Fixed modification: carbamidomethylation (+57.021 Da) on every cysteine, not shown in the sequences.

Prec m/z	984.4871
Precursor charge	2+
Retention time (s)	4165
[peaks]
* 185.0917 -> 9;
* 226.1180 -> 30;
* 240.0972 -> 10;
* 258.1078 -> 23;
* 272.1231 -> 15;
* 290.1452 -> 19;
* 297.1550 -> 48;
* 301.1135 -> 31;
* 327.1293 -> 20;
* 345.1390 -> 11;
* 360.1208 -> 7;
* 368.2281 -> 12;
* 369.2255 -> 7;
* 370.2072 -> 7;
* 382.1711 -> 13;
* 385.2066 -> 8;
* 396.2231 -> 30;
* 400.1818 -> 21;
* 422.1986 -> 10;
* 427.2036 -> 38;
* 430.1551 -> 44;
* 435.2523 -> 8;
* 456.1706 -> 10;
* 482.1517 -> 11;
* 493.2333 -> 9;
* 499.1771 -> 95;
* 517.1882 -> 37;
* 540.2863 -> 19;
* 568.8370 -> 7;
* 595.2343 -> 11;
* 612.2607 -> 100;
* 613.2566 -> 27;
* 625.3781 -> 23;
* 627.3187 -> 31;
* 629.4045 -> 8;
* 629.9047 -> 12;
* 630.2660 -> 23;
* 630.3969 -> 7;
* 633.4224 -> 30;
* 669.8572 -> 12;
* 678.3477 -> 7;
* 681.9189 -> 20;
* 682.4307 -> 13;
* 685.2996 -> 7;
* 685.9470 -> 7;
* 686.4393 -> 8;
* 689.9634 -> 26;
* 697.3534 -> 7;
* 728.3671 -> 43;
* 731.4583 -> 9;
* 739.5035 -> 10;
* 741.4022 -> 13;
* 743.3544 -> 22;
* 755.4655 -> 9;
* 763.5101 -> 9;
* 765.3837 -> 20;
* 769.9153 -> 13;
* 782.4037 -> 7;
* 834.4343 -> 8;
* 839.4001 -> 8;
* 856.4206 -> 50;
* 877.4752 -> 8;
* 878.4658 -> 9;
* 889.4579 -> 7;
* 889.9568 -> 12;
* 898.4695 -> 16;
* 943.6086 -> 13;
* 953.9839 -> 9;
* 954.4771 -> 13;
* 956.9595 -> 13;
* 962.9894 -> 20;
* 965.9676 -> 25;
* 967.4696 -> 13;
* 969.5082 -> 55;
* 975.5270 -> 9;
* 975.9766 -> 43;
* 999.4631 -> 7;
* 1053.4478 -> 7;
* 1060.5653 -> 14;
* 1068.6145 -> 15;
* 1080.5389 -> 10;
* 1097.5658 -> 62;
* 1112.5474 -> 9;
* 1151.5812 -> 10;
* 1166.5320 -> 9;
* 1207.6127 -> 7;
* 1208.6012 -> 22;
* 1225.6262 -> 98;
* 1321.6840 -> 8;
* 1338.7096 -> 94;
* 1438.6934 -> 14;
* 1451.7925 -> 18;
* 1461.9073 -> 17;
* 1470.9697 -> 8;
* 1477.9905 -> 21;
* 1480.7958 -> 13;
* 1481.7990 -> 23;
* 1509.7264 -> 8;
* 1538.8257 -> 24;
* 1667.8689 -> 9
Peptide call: (carb)-EQESIIQQLQTSLHDR
Certainty: 0.99
Chemical formula: C81H134N26O31 | Precursor mass error: -5.7 ppm | Share of listed intensity explained: 58% | Source protein: Myomegalin (PDE4DIP, Q5VU43) | Position in protein: 575-590 | Protein's organism: Homo sapiens | Residues the ladder does not order: D15-R16
Peak annotations: internal-QE-18 at 240.0972, internal-QE at 258.1078, y2 at 290.1452, b2 at 301.1135, internal-QES-18 at 327.1293, internal-QES at 345.1390, internal-IQQ at 370.2072, y3 at 427.2036, b3 at 430.1551, b4-18 at 499.1771, b4 at 517.1882, y4 at 540.2863, b5-18 at 612.2607, y5 at 627.3187, b5 at 630.2660, y11^2 at 669.8572, y6 at 728.3671, b6 at 743.3544, y13^2 at 769.9153, y14^2 at 834.4343, y7-17 at 839.4001, y7 at 856.4206, y15-18^2 at 889.4579, y15-17^2 at 889.9568, y15^2 at 898.4695, y8 at 969.5082, precursor-17^2 at 975.9766, b8 at 999.4631, y9-17 at 1080.5389, y9 at 1097.5658, b9 at 1112.5474, y10-18 at 1207.6127, y10-17 at 1208.6012, y10 at 1225.6262, y11-17 at 1321.6840, y11 at 1338.7096, y12 at 1451.7925, y13 at 1538.8257, y14 at 1667.8689

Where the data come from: Sample source (organism): Homo sapiens. Experimental condition: strain: BT-474; material: cultured breast cancer cells; extract: full proteome, hydrophilic strong anion exchange fractionation; fraction: 12. Cleavage enzyme: trypsin. Fragmentation method: HCD.